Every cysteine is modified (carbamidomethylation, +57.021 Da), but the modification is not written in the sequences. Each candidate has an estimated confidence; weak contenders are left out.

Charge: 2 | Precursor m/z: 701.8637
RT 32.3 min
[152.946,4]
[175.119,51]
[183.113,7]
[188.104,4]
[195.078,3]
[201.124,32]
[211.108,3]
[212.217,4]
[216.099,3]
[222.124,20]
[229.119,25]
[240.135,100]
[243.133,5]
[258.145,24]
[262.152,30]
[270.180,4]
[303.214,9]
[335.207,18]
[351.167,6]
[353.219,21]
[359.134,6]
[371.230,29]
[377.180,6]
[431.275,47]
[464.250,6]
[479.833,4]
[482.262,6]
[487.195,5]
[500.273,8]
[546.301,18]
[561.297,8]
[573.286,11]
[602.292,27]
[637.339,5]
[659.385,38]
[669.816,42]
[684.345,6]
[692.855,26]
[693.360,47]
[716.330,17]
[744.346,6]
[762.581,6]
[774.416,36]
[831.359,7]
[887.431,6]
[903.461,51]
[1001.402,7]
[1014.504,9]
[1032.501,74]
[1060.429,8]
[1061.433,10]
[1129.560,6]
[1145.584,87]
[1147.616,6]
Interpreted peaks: y1 175.12; internal DI-CO 201.12; internal DI 229.12; b2-H2O 240.14; internal LE 243.13; b2 258.15; y2 303.21; b3-H2O 353.22; b3 371.23; y3 431.28; b4-H2O 482.26; b4 500.27; y4 546.30; y9²⁺ 573.29; y10²⁺ 637.34; y5 659.39; prec-H2O²⁺ 692.86; prec-NH3²⁺ 693.36; b6 744.35; y6 774.42; y7 903.46; y8 1032.50; y9 1145.58
First choice: EKLEEDIDQKR - 99%
Mods: none
Formula: C58H99N17O23
Monoisotopic mass: 1401.7100 Da
Precursor mass error: +2.0 ppm
Intensity explained: 72%
Cleavages seen: 10 of 10
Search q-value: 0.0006
Precursor neutral mass: 1401.713 Da

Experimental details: The digest was prepared with trypsin. The instrument in this experiment was Q Exactive; ions were fragmented by HCD.